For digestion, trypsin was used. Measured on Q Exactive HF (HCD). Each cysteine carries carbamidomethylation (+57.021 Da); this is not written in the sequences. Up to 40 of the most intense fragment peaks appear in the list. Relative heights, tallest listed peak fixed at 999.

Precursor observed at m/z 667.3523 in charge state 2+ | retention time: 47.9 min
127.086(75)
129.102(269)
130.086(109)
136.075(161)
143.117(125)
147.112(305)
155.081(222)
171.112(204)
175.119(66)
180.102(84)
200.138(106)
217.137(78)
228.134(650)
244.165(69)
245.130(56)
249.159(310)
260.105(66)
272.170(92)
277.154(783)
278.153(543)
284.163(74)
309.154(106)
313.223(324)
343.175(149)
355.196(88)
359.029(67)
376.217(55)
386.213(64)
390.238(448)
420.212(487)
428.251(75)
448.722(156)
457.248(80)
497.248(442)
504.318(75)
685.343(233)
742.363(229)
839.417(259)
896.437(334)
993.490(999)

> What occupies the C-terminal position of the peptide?
Residue: arginine (R).

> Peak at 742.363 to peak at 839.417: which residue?
Peak-to-peak difference 97.054; matches proline (P), residue mass 97.053.

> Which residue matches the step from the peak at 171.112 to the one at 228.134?
The residue matching the gap of 57.022 is glycine (G), residue mass 57.021.

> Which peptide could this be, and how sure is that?
LGGLPGPGPMANPR - very high

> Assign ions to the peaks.
127.086 (internal-PG-CO) | 143.117 (a2) | 155.081 (internal-PG) | 171.112 (b2) | 175.119 (y1) | 200.138 (a3) | 228.134 (b3) | 272.170 (y2) | 309.154 (internal-PGPG) | 386.213 (y3) | 420.212 (y8++) | 448.722 (y9++) | 457.248 (y4) | 497.248 (y10++) | 685.343 (y6) | 742.363 (y7) | 839.417 (y8) | 896.437 (y9) | 993.490 (y10)

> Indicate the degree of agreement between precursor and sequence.
The calculated value is m/z 667.3559, and the resulting error is -5.4 ppm.

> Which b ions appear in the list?
b2 and b3.